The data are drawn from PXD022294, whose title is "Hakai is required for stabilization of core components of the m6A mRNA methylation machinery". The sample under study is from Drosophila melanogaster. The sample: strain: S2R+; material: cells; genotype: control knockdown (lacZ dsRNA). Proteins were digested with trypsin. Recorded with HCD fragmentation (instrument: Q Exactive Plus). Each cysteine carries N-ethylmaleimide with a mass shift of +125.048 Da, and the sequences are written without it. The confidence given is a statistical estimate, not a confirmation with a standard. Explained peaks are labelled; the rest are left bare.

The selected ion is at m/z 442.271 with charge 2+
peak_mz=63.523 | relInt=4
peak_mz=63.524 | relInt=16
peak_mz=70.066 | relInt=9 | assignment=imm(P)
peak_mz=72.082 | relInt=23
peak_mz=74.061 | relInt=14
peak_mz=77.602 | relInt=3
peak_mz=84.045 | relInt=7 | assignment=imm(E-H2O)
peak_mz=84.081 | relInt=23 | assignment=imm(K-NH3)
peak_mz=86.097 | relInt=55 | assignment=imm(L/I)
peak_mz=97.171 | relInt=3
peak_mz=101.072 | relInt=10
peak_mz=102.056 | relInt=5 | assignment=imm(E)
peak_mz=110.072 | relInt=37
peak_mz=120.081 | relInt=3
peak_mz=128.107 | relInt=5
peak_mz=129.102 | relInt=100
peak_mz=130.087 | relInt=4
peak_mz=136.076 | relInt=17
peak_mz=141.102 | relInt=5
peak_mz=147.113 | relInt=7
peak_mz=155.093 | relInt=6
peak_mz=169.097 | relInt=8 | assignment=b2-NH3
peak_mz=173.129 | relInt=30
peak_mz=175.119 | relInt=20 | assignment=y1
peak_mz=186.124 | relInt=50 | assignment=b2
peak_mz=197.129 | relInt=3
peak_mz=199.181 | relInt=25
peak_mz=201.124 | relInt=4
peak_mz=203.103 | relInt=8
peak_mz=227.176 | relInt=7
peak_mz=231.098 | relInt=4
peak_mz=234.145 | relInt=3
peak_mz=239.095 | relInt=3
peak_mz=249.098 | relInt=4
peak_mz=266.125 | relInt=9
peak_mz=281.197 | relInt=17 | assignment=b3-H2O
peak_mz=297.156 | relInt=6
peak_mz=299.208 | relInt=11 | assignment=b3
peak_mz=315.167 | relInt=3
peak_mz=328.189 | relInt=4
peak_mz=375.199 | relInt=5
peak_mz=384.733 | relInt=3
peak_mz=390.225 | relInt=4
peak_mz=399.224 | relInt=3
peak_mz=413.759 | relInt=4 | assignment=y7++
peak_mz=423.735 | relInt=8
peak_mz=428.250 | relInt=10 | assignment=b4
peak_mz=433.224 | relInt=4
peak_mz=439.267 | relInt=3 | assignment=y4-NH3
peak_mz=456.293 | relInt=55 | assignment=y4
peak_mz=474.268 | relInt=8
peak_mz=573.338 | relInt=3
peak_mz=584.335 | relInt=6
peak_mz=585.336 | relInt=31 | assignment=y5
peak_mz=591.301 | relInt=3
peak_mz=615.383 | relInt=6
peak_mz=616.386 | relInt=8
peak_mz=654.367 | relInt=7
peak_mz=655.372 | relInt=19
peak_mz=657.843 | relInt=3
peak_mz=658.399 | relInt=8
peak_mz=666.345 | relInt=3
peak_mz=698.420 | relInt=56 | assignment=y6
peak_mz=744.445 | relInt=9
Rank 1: GKLEPLAR
P(correct): 0.99
Alternative assignments: nothing close
Formula: C39H70N12O11
Theoretical neutral mass: 882.5287 Da
Matched intensity: 43%
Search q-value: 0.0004
Neutral mass: 882.527 Da